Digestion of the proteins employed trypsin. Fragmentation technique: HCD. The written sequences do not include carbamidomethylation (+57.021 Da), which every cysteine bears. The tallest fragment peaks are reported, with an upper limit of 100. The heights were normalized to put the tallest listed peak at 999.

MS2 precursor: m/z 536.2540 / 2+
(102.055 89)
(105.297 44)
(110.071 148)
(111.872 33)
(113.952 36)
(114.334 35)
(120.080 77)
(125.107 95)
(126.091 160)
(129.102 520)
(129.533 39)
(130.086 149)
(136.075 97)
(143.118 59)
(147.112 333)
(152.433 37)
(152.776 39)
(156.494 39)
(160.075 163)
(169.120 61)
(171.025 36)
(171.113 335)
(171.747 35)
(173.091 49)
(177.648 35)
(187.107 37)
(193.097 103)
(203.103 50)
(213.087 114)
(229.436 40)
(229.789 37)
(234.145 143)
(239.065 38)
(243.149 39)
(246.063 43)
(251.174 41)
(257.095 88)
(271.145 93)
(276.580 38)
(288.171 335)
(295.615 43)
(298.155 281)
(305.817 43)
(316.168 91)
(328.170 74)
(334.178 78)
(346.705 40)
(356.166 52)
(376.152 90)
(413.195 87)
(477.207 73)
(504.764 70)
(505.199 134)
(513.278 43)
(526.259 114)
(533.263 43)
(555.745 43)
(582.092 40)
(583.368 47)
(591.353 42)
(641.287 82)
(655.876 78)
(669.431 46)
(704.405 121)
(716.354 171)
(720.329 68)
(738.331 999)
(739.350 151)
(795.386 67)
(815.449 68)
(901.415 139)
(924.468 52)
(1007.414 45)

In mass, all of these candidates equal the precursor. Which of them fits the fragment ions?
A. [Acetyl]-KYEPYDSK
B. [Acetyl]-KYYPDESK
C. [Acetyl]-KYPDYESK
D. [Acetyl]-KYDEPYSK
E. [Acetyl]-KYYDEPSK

C ([Acetyl]-KYPDYESK). b and y ions matched to peaks: 5 for A, 5 for B, 7 for C, 5 for D and 5 for E.

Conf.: 99%
Labelled peaks: 147.112 -> y1 | 234.145 -> y2 | 526.259 -> y4 | 641.287 -> y5 | 738.331 -> y6 | 171.113 -> b1 | 334.178 -> b2 | 129.102 -> y1-18 | 130.086 -> y1-17 | 720.329 -> y6-18 | 316.168 -> b2-18 | 143.118 -> a1 | 376.152 -> int. YPD | 102.055 -> imm E | 136.075 -> imm Y